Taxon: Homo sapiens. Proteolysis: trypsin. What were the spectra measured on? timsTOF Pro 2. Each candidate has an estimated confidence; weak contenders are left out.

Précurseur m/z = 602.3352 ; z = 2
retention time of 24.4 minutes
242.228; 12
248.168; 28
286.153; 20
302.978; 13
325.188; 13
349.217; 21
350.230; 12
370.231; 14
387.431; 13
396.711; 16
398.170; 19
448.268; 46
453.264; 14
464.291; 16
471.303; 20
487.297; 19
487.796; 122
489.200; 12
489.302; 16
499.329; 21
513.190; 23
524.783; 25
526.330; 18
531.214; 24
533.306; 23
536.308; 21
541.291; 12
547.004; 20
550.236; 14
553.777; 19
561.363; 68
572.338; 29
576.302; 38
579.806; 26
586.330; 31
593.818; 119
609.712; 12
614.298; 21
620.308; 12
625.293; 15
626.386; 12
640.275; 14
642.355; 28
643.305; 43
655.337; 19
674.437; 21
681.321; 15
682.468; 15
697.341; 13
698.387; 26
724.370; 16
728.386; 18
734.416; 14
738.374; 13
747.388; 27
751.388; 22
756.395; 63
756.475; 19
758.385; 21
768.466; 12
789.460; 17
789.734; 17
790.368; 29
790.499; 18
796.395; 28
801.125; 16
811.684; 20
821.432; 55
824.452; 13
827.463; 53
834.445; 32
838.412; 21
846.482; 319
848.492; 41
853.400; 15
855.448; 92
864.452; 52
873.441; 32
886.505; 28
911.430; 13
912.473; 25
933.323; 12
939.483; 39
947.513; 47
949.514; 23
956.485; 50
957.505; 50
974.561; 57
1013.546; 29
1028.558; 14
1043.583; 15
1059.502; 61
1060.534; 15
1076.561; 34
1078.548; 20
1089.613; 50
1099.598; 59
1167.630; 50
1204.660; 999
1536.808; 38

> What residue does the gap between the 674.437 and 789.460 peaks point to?
That is a gap of 115.023, so it matches aspartate (D) (residue mass 115.027).

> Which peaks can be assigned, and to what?
y8: 846.482
y9++: 487.796
parent-NH3++: 593.818
b8: 855.448
y5: 561.363
b7: 756.395
y10: 1089.613
b9: 956.485
y4: 448.268
b6: 643.305
b9-NH3: 939.483
b5-NH3: 513.190
y6: 674.437
y10-H2O++: 536.308
b8-NH3: 838.412
b4-NH3: 398.170
a7: 728.386
y7: 789.460
b6-H2O: 625.293
b7-H2O: 738.374

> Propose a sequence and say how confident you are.
NDKGDIIVTTK 99%

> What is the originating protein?
Exocyst complex component 2 (EXOC2, Q96KP1), residues 69 to 79.